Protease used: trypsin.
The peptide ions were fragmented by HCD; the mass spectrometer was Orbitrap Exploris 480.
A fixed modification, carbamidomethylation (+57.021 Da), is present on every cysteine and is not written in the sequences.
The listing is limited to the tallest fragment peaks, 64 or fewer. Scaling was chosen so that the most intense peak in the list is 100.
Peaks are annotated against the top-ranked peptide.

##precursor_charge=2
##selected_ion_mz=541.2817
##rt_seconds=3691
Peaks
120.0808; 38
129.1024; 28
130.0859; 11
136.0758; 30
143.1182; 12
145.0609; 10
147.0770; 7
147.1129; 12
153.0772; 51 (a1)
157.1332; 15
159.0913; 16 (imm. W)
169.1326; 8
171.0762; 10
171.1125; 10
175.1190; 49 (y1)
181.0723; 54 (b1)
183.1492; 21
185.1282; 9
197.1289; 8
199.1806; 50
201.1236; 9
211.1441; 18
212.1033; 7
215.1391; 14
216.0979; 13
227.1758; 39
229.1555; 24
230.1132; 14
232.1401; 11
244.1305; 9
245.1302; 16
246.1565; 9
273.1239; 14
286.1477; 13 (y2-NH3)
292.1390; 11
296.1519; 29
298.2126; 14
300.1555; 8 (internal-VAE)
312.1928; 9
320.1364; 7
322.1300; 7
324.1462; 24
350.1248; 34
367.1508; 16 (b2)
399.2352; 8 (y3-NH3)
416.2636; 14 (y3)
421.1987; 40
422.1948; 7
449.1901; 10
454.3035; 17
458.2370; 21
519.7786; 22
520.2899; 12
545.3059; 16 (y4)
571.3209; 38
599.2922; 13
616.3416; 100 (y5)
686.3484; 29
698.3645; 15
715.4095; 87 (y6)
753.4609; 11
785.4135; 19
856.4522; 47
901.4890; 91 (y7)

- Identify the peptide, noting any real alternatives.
  * (+43.01)-HWVAELQR, probability 90%

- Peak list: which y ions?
  y1, y3, y4, y5, y6 and y7.

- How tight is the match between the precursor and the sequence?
  Referenced to the computed m/z of 541.2805, the error is +2.2 ppm.